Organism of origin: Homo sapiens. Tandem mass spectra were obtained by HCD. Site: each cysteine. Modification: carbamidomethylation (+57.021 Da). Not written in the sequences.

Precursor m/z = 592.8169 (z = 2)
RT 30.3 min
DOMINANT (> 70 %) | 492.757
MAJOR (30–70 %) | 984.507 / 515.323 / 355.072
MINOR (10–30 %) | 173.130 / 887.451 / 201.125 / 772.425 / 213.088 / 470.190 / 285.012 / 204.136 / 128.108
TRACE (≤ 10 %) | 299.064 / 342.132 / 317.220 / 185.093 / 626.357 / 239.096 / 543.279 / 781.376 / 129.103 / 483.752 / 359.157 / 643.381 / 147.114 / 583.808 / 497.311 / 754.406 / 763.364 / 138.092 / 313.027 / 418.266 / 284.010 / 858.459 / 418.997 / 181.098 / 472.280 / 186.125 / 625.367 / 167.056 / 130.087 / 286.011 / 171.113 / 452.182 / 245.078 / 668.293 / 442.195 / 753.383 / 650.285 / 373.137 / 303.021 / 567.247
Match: VTPDEQPTLGK, 99%
Modified residues: none | Molecular formula: C51H85N13O19 | Precursor mass error: +9.1 ppm | Explained intensity: 77% | Order not shown by the fragments: none
Annotated peaks: 129.103: y1-H2O; 130.087: y1-NH3; 147.114: y1; 171.113: internal-LG; 173.130: a2; 185.093: internal-PD-CO; 186.125: y2-H2O; 201.125: b2; 204.136: y2; 213.088: internal-PD; 245.078: internal-DE; 317.220: y3; 342.132: internal-PDE; 373.137: internal-DEQ; 418.266: y4; 470.190: internal-PDEQ; 483.752: y9-H2O^2; 492.757: y9^2; 497.311: y5-H2O; 515.323: y5; 543.279: y10^2; 567.247: internal-PDEQP; 583.808: parent-H2O^2; 625.367: y6-H2O; 626.357: y6-NH3; 643.381: y6; 668.293: internal-PDEQPT; 772.425: y7; 887.451: y8; 984.507: y9